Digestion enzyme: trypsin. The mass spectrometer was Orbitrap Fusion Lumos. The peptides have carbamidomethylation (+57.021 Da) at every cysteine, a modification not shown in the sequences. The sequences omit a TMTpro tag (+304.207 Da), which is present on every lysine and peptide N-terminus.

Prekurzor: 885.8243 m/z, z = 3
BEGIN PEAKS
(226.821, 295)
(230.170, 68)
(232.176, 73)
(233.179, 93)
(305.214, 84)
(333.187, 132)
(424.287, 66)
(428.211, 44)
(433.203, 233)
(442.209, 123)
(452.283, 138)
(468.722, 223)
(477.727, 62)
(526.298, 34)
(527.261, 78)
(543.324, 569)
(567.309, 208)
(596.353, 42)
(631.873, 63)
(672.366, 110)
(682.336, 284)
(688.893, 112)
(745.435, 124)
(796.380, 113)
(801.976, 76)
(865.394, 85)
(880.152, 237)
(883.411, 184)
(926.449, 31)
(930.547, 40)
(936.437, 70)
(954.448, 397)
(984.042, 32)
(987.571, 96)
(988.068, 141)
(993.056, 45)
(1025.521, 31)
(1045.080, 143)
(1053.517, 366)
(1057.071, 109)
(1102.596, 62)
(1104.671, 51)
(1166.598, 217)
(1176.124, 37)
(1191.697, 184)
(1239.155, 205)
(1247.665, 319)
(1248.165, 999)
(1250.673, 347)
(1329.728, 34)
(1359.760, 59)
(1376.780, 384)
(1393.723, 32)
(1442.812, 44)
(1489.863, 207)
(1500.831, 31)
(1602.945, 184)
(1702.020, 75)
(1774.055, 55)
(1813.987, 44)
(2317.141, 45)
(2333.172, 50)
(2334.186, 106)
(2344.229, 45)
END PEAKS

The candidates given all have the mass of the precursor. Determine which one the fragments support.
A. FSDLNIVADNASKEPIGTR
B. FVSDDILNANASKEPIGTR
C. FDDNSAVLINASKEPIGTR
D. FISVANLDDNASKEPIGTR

Answer: C
Matched b and y ions per candidate: 13 for A, 13 for B, 28 for C and 13 for D.

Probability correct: 0.99
Peak assignments:
y3: 333.187
y5: 543.324
y6: 672.366
y7: 1104.671
y8: 1191.697
y8^2: 596.353
y9^2: 631.873
y10: 1376.780
y10^2: 688.893
y11: 1489.863
y11^2: 745.435
y12: 1602.945
y12^2: 801.976
y13: 1702.020
y15^2: 930.547
y16^2: 987.571
y17^2: 1045.080
y18^2: 1102.596
b1: 452.283
b2: 567.309
b3: 682.336
b4: 796.380
b5: 883.411
b6: 954.448
b7: 1053.517
b8: 1166.598
b10: 1393.723
b14^2: 1057.071
y5-NH3: 526.298
y10-NH3: 1359.760
b5-H2O: 865.394
b6-H2O: 936.437
b13-NH3^2: 984.042
a1: 424.287
a6: 926.449
a7: 1025.521
precursor-NH3^3: 880.152
tag ion: 305.214
y16^2 M+1: 988.068